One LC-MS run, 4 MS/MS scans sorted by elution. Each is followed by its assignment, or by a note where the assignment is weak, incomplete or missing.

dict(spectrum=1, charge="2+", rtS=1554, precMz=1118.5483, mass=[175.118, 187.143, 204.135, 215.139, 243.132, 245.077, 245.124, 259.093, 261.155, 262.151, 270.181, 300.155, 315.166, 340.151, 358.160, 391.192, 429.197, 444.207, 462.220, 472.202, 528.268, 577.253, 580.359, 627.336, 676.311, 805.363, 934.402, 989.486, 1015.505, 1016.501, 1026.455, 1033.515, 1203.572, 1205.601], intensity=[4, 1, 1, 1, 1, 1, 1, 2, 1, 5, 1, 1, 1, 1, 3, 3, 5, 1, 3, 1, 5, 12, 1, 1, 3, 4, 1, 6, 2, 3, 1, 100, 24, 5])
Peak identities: no ion series assigned
Assignment: unassigned

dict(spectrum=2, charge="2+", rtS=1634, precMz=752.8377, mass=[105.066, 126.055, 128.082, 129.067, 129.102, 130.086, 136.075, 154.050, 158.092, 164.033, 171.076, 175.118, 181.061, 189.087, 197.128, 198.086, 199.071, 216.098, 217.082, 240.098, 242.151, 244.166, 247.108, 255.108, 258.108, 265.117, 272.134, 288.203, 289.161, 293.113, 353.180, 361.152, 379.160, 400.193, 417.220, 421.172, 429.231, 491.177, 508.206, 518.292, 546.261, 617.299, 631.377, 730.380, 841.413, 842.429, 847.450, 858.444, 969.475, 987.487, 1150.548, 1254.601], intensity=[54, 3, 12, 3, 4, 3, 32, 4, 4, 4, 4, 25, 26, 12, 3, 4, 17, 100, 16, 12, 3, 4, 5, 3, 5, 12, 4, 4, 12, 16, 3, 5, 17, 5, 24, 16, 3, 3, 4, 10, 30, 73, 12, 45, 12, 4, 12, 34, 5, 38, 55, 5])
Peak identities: {"y1": 175.118, "y2": 288.203, "y6": 858.444, "y7": 987.487, "b2": 129.067, "b3": 216.098, "y1-NH3": 158.092, "y6-NH3": 841.413, "y7-H2O": 969.475, "b3-H2O": 198.086, "imm Y": 136.075}
Assignment: GASEDGEYFLM(+15.99)IR isolated at M+1
Confidence: 90%
Protein match: A disintegrin and metalloproteinase with thrombospondin motifs 9 (ADAMTS9, Q9P2N4) | Organism: Homo sapiens | Residues whose order the peaks leave open: G1-A2, E4-G6, Y8-M11

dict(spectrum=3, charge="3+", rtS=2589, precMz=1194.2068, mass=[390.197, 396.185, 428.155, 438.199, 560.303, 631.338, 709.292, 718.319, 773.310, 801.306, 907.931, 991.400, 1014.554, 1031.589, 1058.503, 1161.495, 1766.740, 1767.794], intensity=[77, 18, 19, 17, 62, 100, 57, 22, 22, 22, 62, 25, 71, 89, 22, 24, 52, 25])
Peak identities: {"y4": 390.197, "y6": 560.303, "y7": 631.338, "y12": 1014.554, "y20^2": 907.931, "b8": 709.292, "b13": 1161.495, "b20": 1766.740, "int(P(+15.99)GQP)": 396.185, "int(P(+15.99)GPP(+15.99)G)": 438.199}
Assignment: GSEGSPGHP(+15.99)GQPGPP(+15.99)GPP(+15.99)GAP(+15.99)GPC(+57.02)C(+57.02)GGVGAAAIAGIGGEK
Confidence: 25%

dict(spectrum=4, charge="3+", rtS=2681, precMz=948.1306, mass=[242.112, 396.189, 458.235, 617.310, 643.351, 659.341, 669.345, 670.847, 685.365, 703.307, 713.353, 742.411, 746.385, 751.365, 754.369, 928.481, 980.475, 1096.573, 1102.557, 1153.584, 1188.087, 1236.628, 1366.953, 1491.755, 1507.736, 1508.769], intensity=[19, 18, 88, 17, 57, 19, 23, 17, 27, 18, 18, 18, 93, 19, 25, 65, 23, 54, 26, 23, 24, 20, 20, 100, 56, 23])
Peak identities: {"y4": 458.235, "y6": 643.351, "y7": 742.411, "y9": 928.481, "y11": 1096.573, "y12": 1153.584, "y14^2": 669.345, "y16": 1491.755, "y16^2": 746.385, "y23^2": 1102.557, "int(GPS)": 242.112, "int(QGPP(+15.99))": 396.189}
Assignment: GEQGPP(+15.99)GPP(+15.99)GFQGLPGPSGPAGEVGKPGER
Confidence: 30%

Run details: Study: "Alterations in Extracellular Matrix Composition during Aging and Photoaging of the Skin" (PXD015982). This one is from Homo sapiens. The study examines how intrinsic aging and photoaging change the proteomic composition of the human dermal extracellular matrix. Skin from six donors in two groups (likely young and aged) was sampled at the hip, the inner arm (sun-protected) and the forearm (sun-exposed). Each sample was split into sequential cellular, soluble ECM and insoluble ECM fractions, which were analysed separately. Proteolysis: trypsin. Which instrument? LTQ Orbitrap Velos.